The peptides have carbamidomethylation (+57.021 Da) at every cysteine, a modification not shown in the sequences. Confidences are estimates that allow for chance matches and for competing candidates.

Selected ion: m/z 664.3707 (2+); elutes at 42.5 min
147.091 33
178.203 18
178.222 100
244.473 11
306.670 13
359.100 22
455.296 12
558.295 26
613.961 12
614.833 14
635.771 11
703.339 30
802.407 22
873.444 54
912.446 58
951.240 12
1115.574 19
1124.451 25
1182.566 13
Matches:
- VLK(+114.04)AVEGEGGVR [0.90]
Precursor error: +1.0 ppm
Share of listed intensity explained: 35%
Cleavages seen: 5 of 11
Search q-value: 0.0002
Taxon: Homo sapiens
Precursor neutral mass: 1326.727 Da
Peaks accounted for: b3 at 455.296, y10++ at 558.295, y11++ at 614.833, y7 at 703.339, y8 at 802.407, y9 at 873.444, y10 at 1115.574

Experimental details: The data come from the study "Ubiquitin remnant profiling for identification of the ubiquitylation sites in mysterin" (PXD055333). Species: Homo sapiens. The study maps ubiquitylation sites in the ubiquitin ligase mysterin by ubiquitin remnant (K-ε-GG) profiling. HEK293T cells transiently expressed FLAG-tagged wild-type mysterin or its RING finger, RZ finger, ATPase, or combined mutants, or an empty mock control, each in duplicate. The sample was digested using trypsin. Fragment spectra were generated by HCD and measured on Orbitrap Fusion Lumos.